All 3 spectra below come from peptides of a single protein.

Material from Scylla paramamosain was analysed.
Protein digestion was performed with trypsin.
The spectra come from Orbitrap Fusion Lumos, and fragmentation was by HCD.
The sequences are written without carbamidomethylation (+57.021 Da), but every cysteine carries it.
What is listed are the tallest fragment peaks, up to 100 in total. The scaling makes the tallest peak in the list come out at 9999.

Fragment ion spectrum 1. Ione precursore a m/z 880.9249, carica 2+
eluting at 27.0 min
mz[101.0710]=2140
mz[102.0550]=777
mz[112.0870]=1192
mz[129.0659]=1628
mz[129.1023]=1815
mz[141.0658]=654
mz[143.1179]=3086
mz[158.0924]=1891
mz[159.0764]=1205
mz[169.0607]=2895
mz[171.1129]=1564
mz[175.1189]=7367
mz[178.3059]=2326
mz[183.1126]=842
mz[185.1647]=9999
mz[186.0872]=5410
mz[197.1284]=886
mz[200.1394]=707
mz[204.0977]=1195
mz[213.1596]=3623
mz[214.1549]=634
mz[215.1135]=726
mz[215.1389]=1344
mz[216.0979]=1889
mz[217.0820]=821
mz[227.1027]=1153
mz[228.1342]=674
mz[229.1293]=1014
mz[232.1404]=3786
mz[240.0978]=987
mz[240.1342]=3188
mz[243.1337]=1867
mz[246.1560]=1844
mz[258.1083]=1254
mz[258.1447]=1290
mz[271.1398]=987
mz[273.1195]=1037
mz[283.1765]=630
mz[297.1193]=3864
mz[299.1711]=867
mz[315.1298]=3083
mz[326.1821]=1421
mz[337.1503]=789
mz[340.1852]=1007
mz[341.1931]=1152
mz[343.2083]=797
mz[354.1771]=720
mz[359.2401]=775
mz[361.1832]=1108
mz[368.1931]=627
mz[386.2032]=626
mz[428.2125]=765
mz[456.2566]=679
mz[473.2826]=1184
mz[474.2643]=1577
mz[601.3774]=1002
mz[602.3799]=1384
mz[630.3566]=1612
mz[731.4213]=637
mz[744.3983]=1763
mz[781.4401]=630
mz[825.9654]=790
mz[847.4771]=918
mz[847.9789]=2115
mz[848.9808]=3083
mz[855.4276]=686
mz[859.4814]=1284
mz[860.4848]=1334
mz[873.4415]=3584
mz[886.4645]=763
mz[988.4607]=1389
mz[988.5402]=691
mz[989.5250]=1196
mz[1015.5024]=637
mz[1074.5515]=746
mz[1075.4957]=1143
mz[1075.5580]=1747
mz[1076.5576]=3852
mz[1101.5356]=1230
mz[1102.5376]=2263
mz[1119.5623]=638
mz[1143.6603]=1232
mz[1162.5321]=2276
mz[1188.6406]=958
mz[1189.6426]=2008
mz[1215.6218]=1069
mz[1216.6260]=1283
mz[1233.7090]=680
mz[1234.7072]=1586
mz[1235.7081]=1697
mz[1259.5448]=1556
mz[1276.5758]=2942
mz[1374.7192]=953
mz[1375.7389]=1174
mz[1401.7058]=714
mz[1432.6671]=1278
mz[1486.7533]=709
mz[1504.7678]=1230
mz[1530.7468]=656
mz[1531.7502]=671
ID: GISAGVNSSDENGVLEGR [99%]
Peaks accounted for: 102.0550 E immonium, 112.0870 R-NH3 immonium, 143.1179 a2+, 158.0924 y1-NH3+, 171.1129 b2+, 175.1189 y1+, 215.1135 y2-NH3+, 216.0979 int SAG, 228.1342 int AGV, 232.1404 y2+, 240.1342 b3-H2O+, 258.1447 b3+, 271.1398 int GVN, 361.1832 y3+, 368.1931 b5-H2O+, 386.2032 b5+, 456.2566 y4-H2O+, 474.2643 y4+, 630.3566 y6+, 744.3983 y7+, 855.4276 y8-H2O+, 873.4415 y8+, 988.4607 y9+, 1075.4957 y10+, 1162.5321 y11+, 1259.5448 y12-NH3+, 1276.5758 y12+, 1432.6671 y14+

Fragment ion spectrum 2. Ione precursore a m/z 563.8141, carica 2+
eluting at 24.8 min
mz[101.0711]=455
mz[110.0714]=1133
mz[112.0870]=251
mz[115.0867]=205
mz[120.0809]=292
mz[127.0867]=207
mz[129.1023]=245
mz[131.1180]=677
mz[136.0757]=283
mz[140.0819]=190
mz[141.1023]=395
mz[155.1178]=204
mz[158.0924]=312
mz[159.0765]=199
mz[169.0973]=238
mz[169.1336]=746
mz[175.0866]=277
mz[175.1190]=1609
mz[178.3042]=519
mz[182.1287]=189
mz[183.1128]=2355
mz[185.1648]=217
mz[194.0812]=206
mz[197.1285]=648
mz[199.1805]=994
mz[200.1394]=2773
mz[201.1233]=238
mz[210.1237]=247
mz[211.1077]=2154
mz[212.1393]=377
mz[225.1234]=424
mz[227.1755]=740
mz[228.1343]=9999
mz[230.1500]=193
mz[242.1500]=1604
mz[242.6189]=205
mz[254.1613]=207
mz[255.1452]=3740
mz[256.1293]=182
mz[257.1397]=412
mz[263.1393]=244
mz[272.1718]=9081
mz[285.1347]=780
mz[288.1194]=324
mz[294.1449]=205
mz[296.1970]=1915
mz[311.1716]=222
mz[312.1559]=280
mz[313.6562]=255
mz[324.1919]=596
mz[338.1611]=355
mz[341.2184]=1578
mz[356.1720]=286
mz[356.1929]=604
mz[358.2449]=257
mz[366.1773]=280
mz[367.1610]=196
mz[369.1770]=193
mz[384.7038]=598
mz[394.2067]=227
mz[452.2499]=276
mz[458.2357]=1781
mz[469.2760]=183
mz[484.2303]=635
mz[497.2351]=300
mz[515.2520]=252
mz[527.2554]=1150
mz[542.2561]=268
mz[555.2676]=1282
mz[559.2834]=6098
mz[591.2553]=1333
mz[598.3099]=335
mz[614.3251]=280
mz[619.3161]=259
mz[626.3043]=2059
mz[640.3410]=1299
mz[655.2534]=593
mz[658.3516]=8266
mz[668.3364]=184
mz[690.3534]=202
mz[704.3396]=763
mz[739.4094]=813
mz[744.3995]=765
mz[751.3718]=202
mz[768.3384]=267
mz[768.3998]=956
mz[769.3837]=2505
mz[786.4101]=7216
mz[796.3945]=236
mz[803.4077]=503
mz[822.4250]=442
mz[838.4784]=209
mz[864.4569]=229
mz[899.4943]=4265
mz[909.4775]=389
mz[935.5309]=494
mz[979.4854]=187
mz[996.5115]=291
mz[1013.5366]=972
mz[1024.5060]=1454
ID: LNIQVTGEPR [99%]
Peaks accounted for: 101.0711 Q immonium, 112.0870 R-NH3 immonium, 158.0924 y1-NH3+, 159.0765 int TG, 175.1190 y1+, 183.1128 int VT-H2O, 200.1394 a2+, 201.1233 int VT, 210.1237 b2-H2O+, 211.1077 b2-NH3+, 228.1343 b2+, 242.1500 int IQ, 254.1613 y2-H2O+, 255.1452 y2-NH3+, 272.1718 y2+, 288.1194 int TGE, 324.1919 b3-NH3+, 341.2184 b3+, 356.1929 int NIQ, 384.7038 y7-H2O++, 452.2499 b4-NH3+, 458.2357 y4+, 469.2760 b4+, 542.2561 y5-NH3+, 559.2834 y5+, 640.3410 y6-H2O+, 658.3516 y6+, 768.3998 y7-H2O+, 769.3837 y7-NH3+, 786.4101 y7+, 899.4943 y8+, 996.5115 y9-NH3+, 1013.5366 y9+

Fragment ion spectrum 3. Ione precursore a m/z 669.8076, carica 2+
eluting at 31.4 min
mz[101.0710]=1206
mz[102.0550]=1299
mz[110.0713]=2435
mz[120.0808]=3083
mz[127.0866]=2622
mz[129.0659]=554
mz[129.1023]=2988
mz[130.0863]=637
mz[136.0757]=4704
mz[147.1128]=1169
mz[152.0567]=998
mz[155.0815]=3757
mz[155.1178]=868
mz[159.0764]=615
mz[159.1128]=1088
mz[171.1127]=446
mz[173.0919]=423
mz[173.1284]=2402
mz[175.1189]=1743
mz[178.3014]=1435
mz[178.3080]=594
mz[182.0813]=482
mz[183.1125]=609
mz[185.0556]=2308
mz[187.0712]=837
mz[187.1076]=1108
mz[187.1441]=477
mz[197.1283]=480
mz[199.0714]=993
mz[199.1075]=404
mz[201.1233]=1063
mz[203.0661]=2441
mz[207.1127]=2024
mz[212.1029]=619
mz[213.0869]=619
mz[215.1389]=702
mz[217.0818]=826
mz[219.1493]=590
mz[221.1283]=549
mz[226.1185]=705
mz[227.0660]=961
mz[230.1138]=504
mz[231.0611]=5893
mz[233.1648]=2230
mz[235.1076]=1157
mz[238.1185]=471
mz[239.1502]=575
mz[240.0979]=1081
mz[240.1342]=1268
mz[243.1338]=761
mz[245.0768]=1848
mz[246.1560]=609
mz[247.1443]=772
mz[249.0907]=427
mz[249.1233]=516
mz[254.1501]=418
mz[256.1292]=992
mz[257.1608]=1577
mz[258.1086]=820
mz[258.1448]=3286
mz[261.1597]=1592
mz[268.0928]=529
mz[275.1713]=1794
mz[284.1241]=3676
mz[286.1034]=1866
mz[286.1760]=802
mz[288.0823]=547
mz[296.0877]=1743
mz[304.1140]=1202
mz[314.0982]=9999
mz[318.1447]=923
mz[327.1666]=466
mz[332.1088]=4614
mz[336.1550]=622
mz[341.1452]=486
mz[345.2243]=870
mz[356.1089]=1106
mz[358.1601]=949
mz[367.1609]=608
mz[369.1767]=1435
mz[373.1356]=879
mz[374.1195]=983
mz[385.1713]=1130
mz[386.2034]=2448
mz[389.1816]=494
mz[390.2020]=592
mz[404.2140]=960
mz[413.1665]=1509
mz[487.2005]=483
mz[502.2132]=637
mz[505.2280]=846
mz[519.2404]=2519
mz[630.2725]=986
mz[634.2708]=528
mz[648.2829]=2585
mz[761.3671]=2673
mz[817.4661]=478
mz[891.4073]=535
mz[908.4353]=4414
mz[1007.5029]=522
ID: DDTVFLEDEQK [99%]
Peaks accounted for: 101.0710 Q immonium, 102.0550 E immonium, 120.0808 F immonium, 129.1023 y1-H2O+, 130.0863 y1-NH3+, 147.1128 y1+, 203.0661 a2+, 231.0611 b2+, 257.1608 y2-H2O+, 258.1448 y2-NH3+, 275.1713 y2+, 304.1140 a3+, 314.0982 b3-H2O+, 332.1088 b3+, 356.1089 int EDE-H2O, 358.1601 int LED, 373.1356 int DEQ, 374.1195 int EDE, 386.2034 y3-H2O+, 390.2020 int FLE, 404.2140 y3+, 413.1665 b4-H2O+, 487.2005 int LEDE, 502.2132 y4-NH3+, 505.2280 int FLED, 519.2404 y4+, 630.2725 y5-H2O+, 648.2829 y5+, 761.3671 y6+, 891.4073 y7-NH3+, 908.4353 y7+, 1007.5029 y8+

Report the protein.
protein-glutamine gamma-glutamyltransferase (O3P69_015979, A0AAW0T978).

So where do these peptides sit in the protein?
DDTVFLEDEQK (197-207), GISAGVNSSDENGVLEGR (268-285), LNIQVTGEPR (653-662).

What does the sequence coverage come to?
5% (39 of 751 residues).